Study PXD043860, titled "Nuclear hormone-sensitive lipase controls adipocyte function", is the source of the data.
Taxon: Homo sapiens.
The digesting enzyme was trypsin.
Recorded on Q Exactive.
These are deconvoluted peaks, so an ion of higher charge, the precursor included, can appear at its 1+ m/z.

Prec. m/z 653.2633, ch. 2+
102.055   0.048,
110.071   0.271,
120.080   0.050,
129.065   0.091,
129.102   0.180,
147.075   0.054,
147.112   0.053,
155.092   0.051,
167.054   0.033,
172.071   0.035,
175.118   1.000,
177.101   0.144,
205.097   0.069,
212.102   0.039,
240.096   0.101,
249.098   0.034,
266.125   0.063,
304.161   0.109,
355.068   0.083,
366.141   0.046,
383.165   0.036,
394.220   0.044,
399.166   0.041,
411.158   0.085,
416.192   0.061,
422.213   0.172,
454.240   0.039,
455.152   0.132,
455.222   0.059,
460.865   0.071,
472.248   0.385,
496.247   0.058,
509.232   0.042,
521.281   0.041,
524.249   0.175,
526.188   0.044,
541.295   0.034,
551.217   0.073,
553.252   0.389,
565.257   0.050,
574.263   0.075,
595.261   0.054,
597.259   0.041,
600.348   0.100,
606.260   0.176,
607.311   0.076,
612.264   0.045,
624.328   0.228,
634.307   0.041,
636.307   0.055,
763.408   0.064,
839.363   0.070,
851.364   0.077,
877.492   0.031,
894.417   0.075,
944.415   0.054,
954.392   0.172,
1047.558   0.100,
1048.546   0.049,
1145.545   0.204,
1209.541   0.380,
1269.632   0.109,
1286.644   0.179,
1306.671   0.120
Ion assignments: y1+ +R = 175.12, y2+ +E = 304.16, y3+ +C(triox) = 455.15, y4+ +A = 526.19, y7+ +GKQ = 839.36, y8+ +D = 954.39, y9++ +M(ox) = 551.22, b2+ +GF = 205.10, b8+ = 851.36, y6-NH3++ = 383.17, a2+ = 177.10, immonium E = 102.06, immonium F = 120.08
Peptide call: GFM(ox)DGKQAC(triox)ER
Conf.: 0.90
Next best: none
PTMs: oxidation on M3 and trioxidation on C9; Molecular formula: C50H80N16O21S2; Calculated mass: 1304.5125 Da; Precursor mass error: -0.4 ppm; Intensity explained: 28%; Bond coverage: 7 of 10; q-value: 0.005; Protein: Myosin-10 (MYH10, P35580); Location: 739-749; Organism: Homo sapiens; Measured neutral mass: 1304.512 Da